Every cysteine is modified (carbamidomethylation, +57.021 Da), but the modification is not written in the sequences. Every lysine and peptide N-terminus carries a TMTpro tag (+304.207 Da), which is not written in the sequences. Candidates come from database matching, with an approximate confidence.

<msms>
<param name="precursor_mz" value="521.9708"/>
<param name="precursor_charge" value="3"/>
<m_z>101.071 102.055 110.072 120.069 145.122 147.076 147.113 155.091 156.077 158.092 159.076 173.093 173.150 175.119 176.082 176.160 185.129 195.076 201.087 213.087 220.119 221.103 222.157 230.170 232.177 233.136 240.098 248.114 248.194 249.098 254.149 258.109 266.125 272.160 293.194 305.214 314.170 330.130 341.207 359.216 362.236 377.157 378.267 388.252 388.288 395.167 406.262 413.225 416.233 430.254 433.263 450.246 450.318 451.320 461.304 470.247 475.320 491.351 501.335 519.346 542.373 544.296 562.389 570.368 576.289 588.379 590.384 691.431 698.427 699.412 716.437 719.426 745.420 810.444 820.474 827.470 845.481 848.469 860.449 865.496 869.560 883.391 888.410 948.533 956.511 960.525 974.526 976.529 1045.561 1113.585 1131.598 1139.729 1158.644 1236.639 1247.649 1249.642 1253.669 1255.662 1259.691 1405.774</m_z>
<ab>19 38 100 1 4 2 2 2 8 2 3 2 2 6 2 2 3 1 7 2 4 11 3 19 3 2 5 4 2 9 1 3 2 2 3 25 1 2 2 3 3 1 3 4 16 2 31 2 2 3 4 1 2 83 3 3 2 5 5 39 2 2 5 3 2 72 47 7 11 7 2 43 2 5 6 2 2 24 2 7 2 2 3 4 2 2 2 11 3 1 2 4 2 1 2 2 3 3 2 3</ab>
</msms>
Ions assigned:
451.320	y1
588.379	y2
716.437	y3
845.481	y4
974.526	y5
1045.561	y6
1158.644	y7
406.262	b1
519.346	b2
590.384	b3
719.426	b4
848.469	b5
976.529	b6
1113.585	b7
570.368	y2-H2O
698.427	y3-H2O
699.412	y3-NH3
827.470	y4-H2O
956.511	y5-H2O
501.335	b2-H2O
378.267	a1
491.351	a2
562.389	a3
691.431	a4
820.474	a5
948.533	a6
173.093	internal AE-CO
185.129	internal LA
201.087	internal AE
240.098	internal EQ-H2O
258.109	internal EQ
266.125	internal QH
314.170	internal LAE
330.130	internal AEE
377.157	internal EQH-H2O
395.167	internal EQH
101.071	immonium Q
102.055	immonium E
110.072	immonium H
305.214	whole tag
Top candidate: TLAEEQHK
Match confidence: 99%
Not ruled out: none
Modifications: only the fixed ones
Molecular formula: C56[13C]14H116N14[15N]4O21
Calculated mass: 1562.8914 Da
Bonds covered: 7 of 7
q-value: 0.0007
Protein match: Periplakin (PPL, O60437)
Protein positions: 956-963
Protein's organism: Homo sapiens
Stretches of unproven order: none

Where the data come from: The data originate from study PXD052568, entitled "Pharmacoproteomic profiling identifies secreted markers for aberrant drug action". The sample was taken from Homo sapiens. The study profiled the effects of 46 drugs and 8 tool compounds with different levels of liver-injury concern on the secretome of HepaRG hepatocyte-like cells, using TMT-based proteomics. Intracellular thermal proteome profiling was used to link dysregulated mechanisms to extracellular markers. Conditions of this sample: strain: HepaRG. Proteins were cut into peptides with trypsin.